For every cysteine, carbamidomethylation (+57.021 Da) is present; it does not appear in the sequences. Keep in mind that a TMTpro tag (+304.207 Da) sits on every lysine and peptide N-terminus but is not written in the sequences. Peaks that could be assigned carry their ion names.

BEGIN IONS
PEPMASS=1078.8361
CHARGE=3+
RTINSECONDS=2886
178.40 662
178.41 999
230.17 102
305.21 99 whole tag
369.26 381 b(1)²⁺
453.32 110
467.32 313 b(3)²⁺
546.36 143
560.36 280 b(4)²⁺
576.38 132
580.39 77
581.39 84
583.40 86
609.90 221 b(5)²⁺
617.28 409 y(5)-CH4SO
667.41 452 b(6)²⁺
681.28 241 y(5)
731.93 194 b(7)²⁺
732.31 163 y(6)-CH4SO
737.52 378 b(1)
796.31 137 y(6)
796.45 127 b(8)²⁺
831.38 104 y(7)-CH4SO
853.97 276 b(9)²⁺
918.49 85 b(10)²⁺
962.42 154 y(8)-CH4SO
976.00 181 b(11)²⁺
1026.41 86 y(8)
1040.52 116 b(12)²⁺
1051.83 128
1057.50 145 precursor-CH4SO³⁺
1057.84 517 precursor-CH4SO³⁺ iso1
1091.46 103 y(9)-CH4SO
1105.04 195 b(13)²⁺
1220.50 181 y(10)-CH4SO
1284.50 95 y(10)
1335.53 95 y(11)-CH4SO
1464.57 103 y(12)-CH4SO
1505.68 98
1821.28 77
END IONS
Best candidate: KPVWVDEEDEDEEMVDMM(ox)NNR - 0.65; alternatively KPVWVDEEDEDEEMVDM(ox)MNNR - 0.35
Same sequence; the site is what is uncertain.
From protein: U3 small nucleolar RNA-associated protein 18 homolog (UTP18, Q9Y5J1) | Residues: 139-159 | Taxon: Homo sapiens

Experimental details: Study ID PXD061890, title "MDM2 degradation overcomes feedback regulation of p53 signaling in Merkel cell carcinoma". The sample analysed here came from Homo sapiens. Digest: trypsin. The instrument was Orbitrap Fusion Lumos, and the fragmentation method was HCD.